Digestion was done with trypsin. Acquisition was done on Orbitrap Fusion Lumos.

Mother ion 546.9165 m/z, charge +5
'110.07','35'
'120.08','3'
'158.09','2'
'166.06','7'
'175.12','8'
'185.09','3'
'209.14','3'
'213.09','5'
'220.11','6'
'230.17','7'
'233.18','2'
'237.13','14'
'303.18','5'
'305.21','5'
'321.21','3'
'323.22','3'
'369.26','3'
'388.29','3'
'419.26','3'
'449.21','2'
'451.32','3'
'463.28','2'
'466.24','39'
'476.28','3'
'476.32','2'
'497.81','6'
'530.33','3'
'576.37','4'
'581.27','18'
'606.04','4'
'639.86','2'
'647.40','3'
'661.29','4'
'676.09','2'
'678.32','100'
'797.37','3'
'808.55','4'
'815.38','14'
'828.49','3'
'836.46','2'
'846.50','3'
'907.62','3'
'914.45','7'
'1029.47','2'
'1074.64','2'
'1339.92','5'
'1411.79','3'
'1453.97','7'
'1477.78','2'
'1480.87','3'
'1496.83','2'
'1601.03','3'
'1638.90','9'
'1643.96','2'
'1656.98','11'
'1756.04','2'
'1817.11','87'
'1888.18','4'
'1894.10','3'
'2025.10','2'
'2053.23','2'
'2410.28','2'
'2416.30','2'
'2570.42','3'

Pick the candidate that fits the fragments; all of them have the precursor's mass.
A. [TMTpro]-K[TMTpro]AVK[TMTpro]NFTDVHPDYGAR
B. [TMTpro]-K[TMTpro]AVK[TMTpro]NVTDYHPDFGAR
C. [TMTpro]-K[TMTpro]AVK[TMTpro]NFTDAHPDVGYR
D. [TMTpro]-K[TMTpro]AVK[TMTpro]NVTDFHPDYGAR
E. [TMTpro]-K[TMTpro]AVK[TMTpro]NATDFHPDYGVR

A, which is [TMTpro]-K[TMTpro]AVK[TMTpro]NFTDVHPDYGAR. Matches (b and y ions) = 16 for A, 7 for B, 11 for C, 12 for D and 7 for E.

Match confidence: 99%
Fragment assignments:
110.07	Imm-H
120.08	Imm-F
158.09	y1-17
175.12	y1
185.09	internal PD-28
209.14	internal VH-28
213.09	internal PD
237.13	internal VH
303.18	y3
305.21	cleaved tag
369.26	b1(2+)
449.21	y4-17
466.24	y4
581.27	y5
661.29	y6-17
678.32	y6
797.37	y7-18
808.55	b2
815.38	y7
907.62	b3
914.45	y8
1029.47	y9
1339.92	b4
1453.97	b5
1601.03	b6
1817.11	b8
2053.23	b10